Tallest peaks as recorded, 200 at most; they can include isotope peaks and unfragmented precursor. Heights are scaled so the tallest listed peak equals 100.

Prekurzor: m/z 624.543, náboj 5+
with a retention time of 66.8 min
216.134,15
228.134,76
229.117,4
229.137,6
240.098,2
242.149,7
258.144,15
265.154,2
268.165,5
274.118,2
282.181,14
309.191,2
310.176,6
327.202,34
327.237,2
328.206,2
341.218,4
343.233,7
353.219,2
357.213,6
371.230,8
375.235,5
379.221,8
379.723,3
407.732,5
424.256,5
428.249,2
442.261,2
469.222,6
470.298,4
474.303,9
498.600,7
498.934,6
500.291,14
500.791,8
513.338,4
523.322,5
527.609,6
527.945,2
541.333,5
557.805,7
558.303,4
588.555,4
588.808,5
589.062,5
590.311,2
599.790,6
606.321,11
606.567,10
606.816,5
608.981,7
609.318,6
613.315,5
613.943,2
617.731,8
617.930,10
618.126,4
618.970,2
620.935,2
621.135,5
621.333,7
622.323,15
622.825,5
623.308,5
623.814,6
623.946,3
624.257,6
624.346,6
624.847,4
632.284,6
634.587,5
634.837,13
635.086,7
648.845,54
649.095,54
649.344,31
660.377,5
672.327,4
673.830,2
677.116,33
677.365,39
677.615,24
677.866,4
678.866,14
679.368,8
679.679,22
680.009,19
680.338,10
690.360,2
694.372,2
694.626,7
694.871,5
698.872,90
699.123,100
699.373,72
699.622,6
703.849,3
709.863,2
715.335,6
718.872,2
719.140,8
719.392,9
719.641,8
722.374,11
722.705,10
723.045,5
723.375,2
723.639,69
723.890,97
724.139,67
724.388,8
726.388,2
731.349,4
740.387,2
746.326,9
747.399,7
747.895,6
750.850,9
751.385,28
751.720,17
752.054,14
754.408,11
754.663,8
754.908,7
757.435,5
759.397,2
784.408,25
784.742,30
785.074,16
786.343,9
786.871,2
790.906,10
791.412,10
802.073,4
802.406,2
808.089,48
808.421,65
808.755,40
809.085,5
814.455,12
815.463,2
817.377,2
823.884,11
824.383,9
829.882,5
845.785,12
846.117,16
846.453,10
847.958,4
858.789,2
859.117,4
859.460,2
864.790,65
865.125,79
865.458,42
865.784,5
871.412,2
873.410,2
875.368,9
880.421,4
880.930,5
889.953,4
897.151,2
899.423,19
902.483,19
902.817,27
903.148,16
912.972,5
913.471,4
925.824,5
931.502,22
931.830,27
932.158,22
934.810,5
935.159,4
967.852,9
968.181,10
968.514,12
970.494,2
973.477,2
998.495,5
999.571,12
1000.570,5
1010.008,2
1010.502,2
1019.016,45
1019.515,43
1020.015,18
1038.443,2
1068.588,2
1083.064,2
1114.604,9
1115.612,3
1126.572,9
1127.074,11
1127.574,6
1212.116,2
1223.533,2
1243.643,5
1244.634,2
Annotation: 375.235 -> y3, 474.303 -> y4, 660.377 -> y5, 757.435 -> y6, 379.221 -> y6(2+), 814.455 -> y7, 407.732 -> y7(2+), 999.571 -> y9, 500.291 -> y9(2+), 1114.604 -> y10, 557.805 -> y10(2+), 1243.643 -> y11, 622.323 -> y11(2+), 678.866 -> y12(2+), 747.399 -> y13(2+), 498.600 -> y13(3+), 790.906 -> y14(2+), 527.609 -> y14(3+), 912.972 -> y16(2+), 608.981 -> y16(3+), 970.494 -> y17(2+), 1019.016 -> y18(2+), 679.679 -> y18(3+), 1083.064 -> y19(2+), 722.374 -> y19(3+), 1126.572 -> y20(2+), 751.385 -> y20(3+), 784.408 -> y21(3+), 808.089 -> y22(3+), 845.785 -> y23(3+), 864.790 -> y24(3+), 902.483 -> y25(3+), 931.502 -> y26(3+), 228.134 -> b2, 327.202 -> b3, 726.388 -> b21(3+), 613.315 -> y11-H2O(2+), 1010.008 -> y18-H2O(2+), 309.191 -> b3-H2O, 310.176 -> b3-NH3, 620.935 -> prec-H2O(5+), 621.135 -> prec-NH3(5+), 242.149 -> int(GLA), 258.144 -> int(SLG), 341.218 -> int(GLAV), 357.213 -> int(VSLG), 371.230 -> int(SLGL), 469.222 -> int(MISH), 229.137 -> b2 13C, 328.206 -> b3 13C, 379.723 -> y6(2+) 13C, 498.934 -> y13(3+) 13C, 500.791 -> y9(2+) 13C, 527.945 -> y14(3+) 13C, 558.303 -> y10(2+) 13C, 609.318 -> y16(3+) 13C, 621.333 -> prec-NH3(5+) 13C, 622.825 -> y11(2+) 13C, 679.368 -> y12(2+) 13C, 680.009 -> y18(3+) 13C, 680.338 -> y18(3+) 13C2, 722.705 -> y19(3+) 13C, 723.045 -> y19(3+) 13C2, 723.375 -> y19(3+) 13C3, 747.895 -> y13(2+) 13C, 751.720 -> y20(3+) 13C, 752.054 -> y20(3+) 13C2, 784.742 -> y21(3+) 13C, 785.074 -> y21(3+) 13C2, 791.412 -> y14(2+) 13C, 808.421 -> y22(3+) 13C, 808.755 -> y22(3+) 13C2, 809.085 -> y22(3+) 13C3, 815.463 -> y7 13C, 846.117 -> y23(3+) 13C, 846.453 -> y23(3+) 13C2, 865.125 -> y24(3+) 13C, 865.458 -> y24(3+) 13C2, 902.817 -> y25(3+) 13C, 903.148 -> y25(3+) 13C2, 913.471 -> y16(2+) 13C, 931.830 -> y26(3+) 13C, 932.158 -> y26(3+) 13C2, 1000.570 -> y9 13C, 1010.502 -> y18-H2O(2+) 13C, 1019.515 -> y18(2+) 13C, 1020.015 -> y18(2+) 13C2, 1115.612 -> y10 13C, 1127.074 -> y20(2+) 13C, 1127.574 -> y20(2+) 13C2
Sequence: NLVSLGLAVSKPDMISHLEN(deam)GKGPWVTVR
Assignment confidence: confident, 99%
Share of listed intensity explained: 51%; Bond coverage: 24 of 28; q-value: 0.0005; Source protein: Zinc finger protein 624 (ZNF624, Q9P2J8); Protein positions: 89-117; Order not fixed by the main ion series: N1-L2, M14-I15, T27-R29

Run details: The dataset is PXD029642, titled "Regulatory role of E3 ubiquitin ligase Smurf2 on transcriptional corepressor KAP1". The biological source of the sample is Homo sapiens. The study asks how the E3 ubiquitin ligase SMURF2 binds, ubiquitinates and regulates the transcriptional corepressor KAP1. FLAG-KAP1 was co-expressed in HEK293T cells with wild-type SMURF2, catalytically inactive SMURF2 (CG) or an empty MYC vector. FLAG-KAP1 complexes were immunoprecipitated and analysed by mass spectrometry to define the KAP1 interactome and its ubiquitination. Conditions of this sample: strain: HEK293T; material: cells; genotype: FLAG-KAP1 overexpression. For digestion, trypsin was used. Which instrument and fragmentation? Q Exactive and HCD.